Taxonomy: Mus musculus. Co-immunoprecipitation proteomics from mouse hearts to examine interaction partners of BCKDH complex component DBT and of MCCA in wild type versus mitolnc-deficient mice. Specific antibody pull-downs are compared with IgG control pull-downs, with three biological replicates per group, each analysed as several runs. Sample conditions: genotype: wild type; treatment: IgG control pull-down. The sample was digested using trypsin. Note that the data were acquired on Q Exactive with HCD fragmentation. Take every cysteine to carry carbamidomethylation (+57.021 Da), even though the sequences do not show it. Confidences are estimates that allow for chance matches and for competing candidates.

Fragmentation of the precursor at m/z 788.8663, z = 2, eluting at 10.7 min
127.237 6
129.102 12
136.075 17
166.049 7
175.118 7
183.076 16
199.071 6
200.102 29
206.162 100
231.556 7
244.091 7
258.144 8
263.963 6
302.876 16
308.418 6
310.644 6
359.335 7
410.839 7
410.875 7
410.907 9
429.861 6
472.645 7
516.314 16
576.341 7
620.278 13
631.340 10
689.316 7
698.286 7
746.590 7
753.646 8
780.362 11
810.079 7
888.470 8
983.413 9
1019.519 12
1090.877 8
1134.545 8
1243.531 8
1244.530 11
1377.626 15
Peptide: AQNEDMEKDLQQK
How sure: high
Not ruled out: -
Modifications: none | Formula: C63H105N19O26S | Calculated monoisotopic mass: 1575.7199 Da | Error: -1.2 ppm | Matched intensity: 32% | Backbone bonds with an ion: 6 of 12 | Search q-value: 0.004 | Protein: Laminin subunit alpha-2 (Lama2, Q60675) | Residues: 1759-1771 | Organism: Mus musculus | Residues the ladder does not order: A1-Q2, N3-E4, E7-K8, L10-K13
Peak assignments:
129.102,y1-H2O
183.076,b2-NH3
200.102,b2
258.144,y2-NH3
516.314,y4
631.340,y5
689.316,y11²⁺
780.362,precursor-NH3²⁺
888.470,y7
1019.519,y8
1134.545,y9
1377.626,y11